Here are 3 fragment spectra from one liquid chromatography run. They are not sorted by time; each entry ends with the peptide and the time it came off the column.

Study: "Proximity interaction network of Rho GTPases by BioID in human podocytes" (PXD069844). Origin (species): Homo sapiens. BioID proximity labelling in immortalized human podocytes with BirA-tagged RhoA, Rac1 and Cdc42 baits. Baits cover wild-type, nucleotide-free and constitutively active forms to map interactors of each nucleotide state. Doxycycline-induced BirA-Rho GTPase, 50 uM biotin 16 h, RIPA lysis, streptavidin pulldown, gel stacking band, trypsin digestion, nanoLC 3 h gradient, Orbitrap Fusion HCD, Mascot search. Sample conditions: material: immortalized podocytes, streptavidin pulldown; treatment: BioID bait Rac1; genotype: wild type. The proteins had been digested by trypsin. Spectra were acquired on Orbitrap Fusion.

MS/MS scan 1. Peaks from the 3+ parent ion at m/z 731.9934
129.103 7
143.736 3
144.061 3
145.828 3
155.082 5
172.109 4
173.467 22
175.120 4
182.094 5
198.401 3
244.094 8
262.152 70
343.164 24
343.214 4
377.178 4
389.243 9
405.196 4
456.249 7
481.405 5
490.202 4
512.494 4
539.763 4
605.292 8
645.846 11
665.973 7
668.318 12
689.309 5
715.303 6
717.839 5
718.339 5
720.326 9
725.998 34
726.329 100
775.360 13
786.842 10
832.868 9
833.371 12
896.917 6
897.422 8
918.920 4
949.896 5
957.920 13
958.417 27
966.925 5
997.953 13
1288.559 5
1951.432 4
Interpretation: QASDKDDRPFQGEDVEN(deam)SR (99%)
Annotation: {"172.109": "a2", "175.120": "y1", "182.094": "b2-H2O", "262.152": "y2", "377.178": "y3", "605.292": "y5", "689.309": "y18^3", "717.839": "y12^2", "718.339": "y12^2+i", "720.326": "y6", "725.998": "prec-H2O^3", "726.329": "prec-NH3^3", "775.360": "y13^2", "786.842": "b14-NH3^2", "832.868": "y14^2", "833.371": "y14^2+i", "896.917": "y15^2", "897.422": "y15^2+i", "957.920": "b17-H2O^2", "958.417": "b17-NH3^2", "966.925": "b17^2", "997.953": "y17^2"}
Recorded at 56.9 min

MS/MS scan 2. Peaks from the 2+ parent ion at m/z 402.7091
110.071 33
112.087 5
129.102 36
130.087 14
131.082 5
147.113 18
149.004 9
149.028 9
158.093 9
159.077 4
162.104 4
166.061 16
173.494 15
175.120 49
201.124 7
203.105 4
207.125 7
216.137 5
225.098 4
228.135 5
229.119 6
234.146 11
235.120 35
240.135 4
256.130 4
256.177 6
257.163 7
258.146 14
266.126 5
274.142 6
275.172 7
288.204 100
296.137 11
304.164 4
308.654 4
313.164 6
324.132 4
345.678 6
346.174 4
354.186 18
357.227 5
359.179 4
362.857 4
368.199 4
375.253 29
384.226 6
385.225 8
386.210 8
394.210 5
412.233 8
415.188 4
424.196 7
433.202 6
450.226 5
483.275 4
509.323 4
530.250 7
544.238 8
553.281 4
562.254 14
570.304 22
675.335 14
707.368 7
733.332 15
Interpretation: PHSAHQK (99%)
Annotation: {"110.071": "H immonium", "129.102": "y1-H2O", "130.087": "y1-NH3", "147.113": "y1", "207.125": "a2", "235.120": "b2", "257.163": "y2-H2O", "258.146": "y2-NH3", "275.172": "y2", "296.137": "int. HSA", "345.678": "y6-NH3^2", "354.186": "y6^2", "412.233": "y3", "424.196": "int. SAHQ", "483.275": "y4", "530.250": "b5", "553.281": "y5-NH3", "570.304": "y5", "707.368": "y6"}
Recorded at 23.8 min

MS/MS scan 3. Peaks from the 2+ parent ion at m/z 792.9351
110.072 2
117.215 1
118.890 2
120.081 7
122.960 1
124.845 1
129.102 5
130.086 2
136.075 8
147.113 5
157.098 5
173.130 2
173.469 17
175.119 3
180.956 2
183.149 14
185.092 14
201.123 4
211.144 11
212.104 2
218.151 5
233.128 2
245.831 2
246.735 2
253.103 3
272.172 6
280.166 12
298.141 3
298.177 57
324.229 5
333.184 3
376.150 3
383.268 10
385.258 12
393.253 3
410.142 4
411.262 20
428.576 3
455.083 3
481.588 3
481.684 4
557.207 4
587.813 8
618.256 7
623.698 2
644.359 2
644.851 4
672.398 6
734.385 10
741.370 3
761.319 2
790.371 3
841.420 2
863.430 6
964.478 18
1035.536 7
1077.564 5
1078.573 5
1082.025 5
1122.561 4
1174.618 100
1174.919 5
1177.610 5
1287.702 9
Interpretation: SPILPITEFSDIPR (99%)
Annotation: {"120.081": "F immonium", "157.098": "a2", "175.119": "y1", "183.149": "int. PI-CO", "185.092": "b2", "211.144": "int. PI", "272.172": "y2", "280.166": "b3-H2O", "298.177": "b3", "324.229": "int. PIL", "383.268": "a4", "385.258": "y3", "393.253": "b4-H2O", "411.262": "b4", "587.813": "y10^2", "644.359": "y11^2", "734.385": "y6", "863.430": "y7", "964.478": "y8", "1077.564": "y9", "1078.573": "y9+i", "1174.618": "y10", "1287.702": "y11"}
Recorded at 132.2 min